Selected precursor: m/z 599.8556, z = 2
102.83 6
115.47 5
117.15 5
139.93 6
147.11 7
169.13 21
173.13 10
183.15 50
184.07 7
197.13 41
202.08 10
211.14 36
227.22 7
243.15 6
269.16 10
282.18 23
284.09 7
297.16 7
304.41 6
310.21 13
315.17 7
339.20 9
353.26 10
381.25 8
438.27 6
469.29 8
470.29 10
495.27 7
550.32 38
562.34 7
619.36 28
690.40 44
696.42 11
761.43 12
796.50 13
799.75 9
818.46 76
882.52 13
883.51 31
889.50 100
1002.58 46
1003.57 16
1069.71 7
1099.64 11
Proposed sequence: VPLAGAAGGPGIGR[Label:13C(6)]
Reliability: 99%
Mods: a heavy SILAC label on R14
Theoretical neutral mass: 1197.6925 Da
Mass error: +3.4 ppm
Share of listed intensity explained: 72%
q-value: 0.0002
From protein: Small nuclear ribonucleoprotein-associated proteins B and B' (SNRPB, P14678)
Residues: 95-108
Species: Homo sapiens
Order not shown by the fragments: G9-R14
Fragment matches: [(562.34, "y6"), (619.36, "y7"), (690.40, "y8"), (761.43, "y9"), (818.46, "y10"), (889.50, "y11"), (1002.58, "y12"), (1099.64, "y13"), (550.32, "y13(2+)"), (197.13, "b2"), (310.21, "b3"), (381.25, "b4"), (438.27, "b5"), (169.13, "a2"), (353.26, "a4"), (183.15, "internal PL-CO"), (211.14, "internal PL"), (282.18, "internal PLA"), (339.20, "internal PLAG")]

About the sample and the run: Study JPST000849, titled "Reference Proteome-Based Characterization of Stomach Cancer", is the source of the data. This sample is of Homo sapiens origin. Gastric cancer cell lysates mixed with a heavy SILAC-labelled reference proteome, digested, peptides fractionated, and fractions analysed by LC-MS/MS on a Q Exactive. Recorded for this sample: strain: MKN-74; material: cells; health: stomach cancer; fraction: fraction 7. Proteins were digested with trypsin. Mass spectrometer Q Exactive, fragmentation HCD.